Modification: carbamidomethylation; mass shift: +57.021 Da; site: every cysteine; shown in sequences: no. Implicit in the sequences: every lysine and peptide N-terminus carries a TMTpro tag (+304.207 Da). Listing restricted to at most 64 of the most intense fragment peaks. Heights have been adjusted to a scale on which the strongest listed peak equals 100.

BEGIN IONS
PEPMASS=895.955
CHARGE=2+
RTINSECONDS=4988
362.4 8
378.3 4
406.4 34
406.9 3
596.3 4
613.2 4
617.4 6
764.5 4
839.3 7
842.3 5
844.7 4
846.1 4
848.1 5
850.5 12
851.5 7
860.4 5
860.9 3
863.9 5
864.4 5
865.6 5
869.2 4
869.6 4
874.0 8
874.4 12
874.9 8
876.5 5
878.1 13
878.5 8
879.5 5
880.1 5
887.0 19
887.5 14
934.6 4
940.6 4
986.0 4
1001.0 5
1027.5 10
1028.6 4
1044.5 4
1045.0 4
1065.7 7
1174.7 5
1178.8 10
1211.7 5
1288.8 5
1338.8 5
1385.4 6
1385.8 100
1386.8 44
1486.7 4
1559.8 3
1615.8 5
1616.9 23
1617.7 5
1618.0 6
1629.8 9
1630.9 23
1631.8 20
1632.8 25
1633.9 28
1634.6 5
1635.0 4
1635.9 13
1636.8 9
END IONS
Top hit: TPNFSTLLCYDR (almost certain)
Modifications: only the fixed ones; Molecular formula: C73[13C]7H124N18[15N]2O24S; Theoretical neutral mass: 1789.8994 Da; Intensity explained: 48%; Protein: THO complex subunit 2 (THOC2, Q8NI27); Position in protein: 1008-1019; Neutral mass: 1789.895 Da
Fragment assignments:
378.3	a1
406.4	b1
596.3	y4-NH3
613.2	y4
617.4	b3
764.5	b4
851.5	b5
887.0	parent-H2O++
934.6	b6-H2O
940.6	y7
1027.5	y8
1028.6	y8 isotope
1065.7	b7
1174.7	y9
1178.8	b8
1288.8	y10
1338.8	b9
1385.8	y11
1386.8	y11 isotope
1616.9	b11
1617.7	b11 isotope

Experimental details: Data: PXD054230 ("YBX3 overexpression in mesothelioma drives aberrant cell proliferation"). The analysed material came from Homo sapiens. Recorded for this sample: material: cultured cells; extract: OOPS interface (RNA-bound proteins); mixed conditions: mesothelioma patient-derived cell lines 7T, 8T, 13T and healthy primary control cells. Digestion: trypsin. Mass spectrometer Orbitrap Fusion Lumos, fragmentation CID. Fragment masses are of low resolution, good to about 0.5 m/z.